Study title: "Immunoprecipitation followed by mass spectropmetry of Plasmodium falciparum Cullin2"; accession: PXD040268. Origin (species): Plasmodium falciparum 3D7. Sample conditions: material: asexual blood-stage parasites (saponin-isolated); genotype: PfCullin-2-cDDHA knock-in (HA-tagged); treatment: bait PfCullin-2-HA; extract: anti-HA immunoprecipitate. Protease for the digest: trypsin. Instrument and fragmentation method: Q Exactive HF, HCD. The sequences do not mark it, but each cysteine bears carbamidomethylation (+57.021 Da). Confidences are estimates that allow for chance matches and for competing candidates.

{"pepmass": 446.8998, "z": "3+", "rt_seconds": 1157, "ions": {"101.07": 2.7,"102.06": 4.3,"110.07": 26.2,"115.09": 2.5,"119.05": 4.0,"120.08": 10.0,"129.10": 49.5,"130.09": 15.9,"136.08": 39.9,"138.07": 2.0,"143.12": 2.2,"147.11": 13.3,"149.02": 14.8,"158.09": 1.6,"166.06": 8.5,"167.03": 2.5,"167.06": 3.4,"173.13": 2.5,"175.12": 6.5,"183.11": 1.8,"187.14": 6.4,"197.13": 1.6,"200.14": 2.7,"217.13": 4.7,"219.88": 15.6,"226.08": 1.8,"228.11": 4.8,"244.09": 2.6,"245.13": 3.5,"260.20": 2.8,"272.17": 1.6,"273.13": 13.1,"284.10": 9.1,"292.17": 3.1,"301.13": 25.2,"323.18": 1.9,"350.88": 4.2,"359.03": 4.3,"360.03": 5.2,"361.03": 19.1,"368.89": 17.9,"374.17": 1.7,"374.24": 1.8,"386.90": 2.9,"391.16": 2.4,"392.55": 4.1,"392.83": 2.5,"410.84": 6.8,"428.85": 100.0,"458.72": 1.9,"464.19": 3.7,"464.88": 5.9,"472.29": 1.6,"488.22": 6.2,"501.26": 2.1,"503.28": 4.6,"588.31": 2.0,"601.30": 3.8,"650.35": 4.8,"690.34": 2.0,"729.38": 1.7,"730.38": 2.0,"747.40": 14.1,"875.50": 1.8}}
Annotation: 147.11 (y1), 260.20 (y2), 374.24 (y3), 503.28 (y4), 650.35 (y5), 747.40 (y6), 875.50 (y7), 588.31 (y9 2+), 392.55 (y9 3+), 301.13 (b2), 464.19 (b3), 129.10 (y1-H2O), 130.09 (y1-NH3), 730.38 (y6-NH3), 273.13 (a2), 374.17 (internal PFE), 391.16 (internal FEN), 488.22 (internal PFEN), 601.30 (internal PFENI), 102.06 (imm E), 110.07 (imm H), 120.08 (imm F), 136.08 (imm Y)
Hits: {"YHYKPFENIK": "high"}
Formula: C65H91N15O16
Calculated mass: 1337.6768 Da
Mass error: +0.6 ppm
Intensity explained: 46%
Bond coverage: 9 of 9
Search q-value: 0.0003
Protein: WD repeat-containing protein, putative (PF3D7_1410300, Q8ILZ2)
Residues: 734-743
Taxon: Plasmodium falciparum